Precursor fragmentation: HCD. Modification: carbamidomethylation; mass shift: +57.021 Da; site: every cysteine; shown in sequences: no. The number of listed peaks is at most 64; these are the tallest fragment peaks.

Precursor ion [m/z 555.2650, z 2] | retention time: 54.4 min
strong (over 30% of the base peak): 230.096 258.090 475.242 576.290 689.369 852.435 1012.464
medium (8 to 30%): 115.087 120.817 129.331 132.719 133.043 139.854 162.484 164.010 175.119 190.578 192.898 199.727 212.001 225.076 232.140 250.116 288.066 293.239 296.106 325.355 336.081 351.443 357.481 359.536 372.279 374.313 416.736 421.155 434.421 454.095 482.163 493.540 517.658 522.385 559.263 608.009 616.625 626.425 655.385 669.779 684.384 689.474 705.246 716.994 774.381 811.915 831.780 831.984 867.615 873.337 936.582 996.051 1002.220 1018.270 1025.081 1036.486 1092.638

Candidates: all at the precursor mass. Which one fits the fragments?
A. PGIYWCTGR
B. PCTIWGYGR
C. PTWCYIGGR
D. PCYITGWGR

The answer is D, PCYITGWGR. Matching b and y ions: 3 for A, 5 for B, 3 for C and 9 for D.

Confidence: firm, 99%
Assignments: C(cam) immonium 133.043 | y1 175.119 | a2 230.096 | y2 232.140 | b2 258.090 | b3 421.155 | y4 475.242 | y5-17 559.263 | y5 576.290 | y6 689.369 | y7 852.435 | y8 1012.464